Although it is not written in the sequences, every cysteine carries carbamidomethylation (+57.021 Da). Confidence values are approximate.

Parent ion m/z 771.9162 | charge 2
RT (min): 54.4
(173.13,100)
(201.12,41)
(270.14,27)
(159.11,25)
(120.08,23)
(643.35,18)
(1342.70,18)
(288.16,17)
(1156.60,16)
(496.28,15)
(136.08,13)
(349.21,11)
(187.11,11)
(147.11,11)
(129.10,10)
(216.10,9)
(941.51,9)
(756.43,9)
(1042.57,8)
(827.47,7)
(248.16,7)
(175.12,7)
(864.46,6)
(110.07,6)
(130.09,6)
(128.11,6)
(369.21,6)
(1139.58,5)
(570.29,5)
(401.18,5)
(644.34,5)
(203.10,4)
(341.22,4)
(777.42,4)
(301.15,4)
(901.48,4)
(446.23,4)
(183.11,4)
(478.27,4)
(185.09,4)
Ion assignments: y(1) (147.11), y(2) (248.16), y(3) (349.21), y(4) (496.28), y(5) (643.35), y(6) (756.43), y(7) (827.47), y(8) (941.51), y(9) (1042.57), y(10) (1156.60), y(12) (1342.70), b(2) (201.12), b(3) (288.16), y(1)-18 (129.10), y(1)-17 (130.09), y(10)-17 (1139.58), y(10)-17(2+) (570.29), b(2)-18 (183.11), b(3)-18 (270.14), b(4)-18 (369.21), a(2) (173.13), int VS-28 (159.11), int TT-18 (185.09), int VS (187.11), int TT (203.10), int NT (216.10), int SVN (301.15), int NTNA (401.18), Imm-F (120.08)
Assignment: TVSVNTNALFFTTK (almost certain)
PTMs: none
Molecular formula: C70H111N17O22
Precursor mass error: +5.8 ppm
Matched intensity: 87%
Backbone bonds with an ion: 12 of 13

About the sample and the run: The protease here was trypsin. Precursor fragmentation: HCD.